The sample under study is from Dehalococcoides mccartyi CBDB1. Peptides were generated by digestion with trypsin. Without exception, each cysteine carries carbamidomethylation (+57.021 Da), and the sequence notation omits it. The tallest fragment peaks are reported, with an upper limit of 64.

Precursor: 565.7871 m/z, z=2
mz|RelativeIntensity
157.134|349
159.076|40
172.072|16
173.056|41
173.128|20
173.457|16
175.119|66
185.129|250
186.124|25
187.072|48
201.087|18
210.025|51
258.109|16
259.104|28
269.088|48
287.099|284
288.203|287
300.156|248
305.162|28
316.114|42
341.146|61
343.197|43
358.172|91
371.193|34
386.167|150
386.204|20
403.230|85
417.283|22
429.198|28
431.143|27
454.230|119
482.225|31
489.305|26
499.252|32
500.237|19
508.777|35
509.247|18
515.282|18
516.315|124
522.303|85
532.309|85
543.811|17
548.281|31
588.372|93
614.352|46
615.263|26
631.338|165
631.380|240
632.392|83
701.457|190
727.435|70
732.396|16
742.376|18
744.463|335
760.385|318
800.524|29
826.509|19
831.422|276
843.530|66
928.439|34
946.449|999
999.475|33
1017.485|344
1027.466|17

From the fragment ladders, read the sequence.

The neutral mass is 1129.560 Da for the 2+ precursor at m/z 565.7871.

Beginning at water plus a proton (19.018), read the y ions from the C-terminus:
y1 175.119: +156.101 = R
y2 288.203: +113.084 = L/I
y3 403.230: +115.027 = D
y4 516.315: +113.085 = L/I
y5 631.338: +115.023 = D
y6 760.385: +129.047 = E
y7 831.422: +71.037 = A
y8 946.449: +115.027 = D
y9 1017.485: +71.036 = A
From the final y ion to the whole peptide (MH+): 113.08 = L/I

The b series goes from the N-terminus, and its starting value is a proton (1.007):
b2 185.129: +184.122 = a gap that may be A + L/I (this step gives no order)
b3 300.156: +115.027 = D
b4 371.193: +71.037 = A
b5 500.237: +129.044 = E
b6 615.263: +115.026 = D

The sequence assigned to this spectrum is LADAEDIDIR, and its computed mass is 1129.562 Da. The masses do not tell L from I, so that choice is not read from the ladders.

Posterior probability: 0.99
Peak assignments:
  157.134 a(2)
  159.076 AD-28 internal
  175.119 y(1)
  185.129 b(2)
  187.072 AD internal
  201.087 AE internal
  258.109 ADA internal
  288.203 y(2)
  300.156 b(3)
  316.114 DAE internal
  343.197 a(4)
  371.193 b(4)
  386.204 y(3)-17
  403.230 y(3)
  429.198 AEDI internal
  431.143 DAED internal
  482.225 b(5)-18
  500.237 b(5)
  509.247 y(9)(2+)
  516.315 y(4)
  615.263 b(6)
  631.338 y(5)
  742.376 y(6)-18
  760.385 y(6)
  831.422 y(7)
  928.439 y(8)-18
  946.449 y(8)
  999.475 y(9)-18
  1017.485 y(9)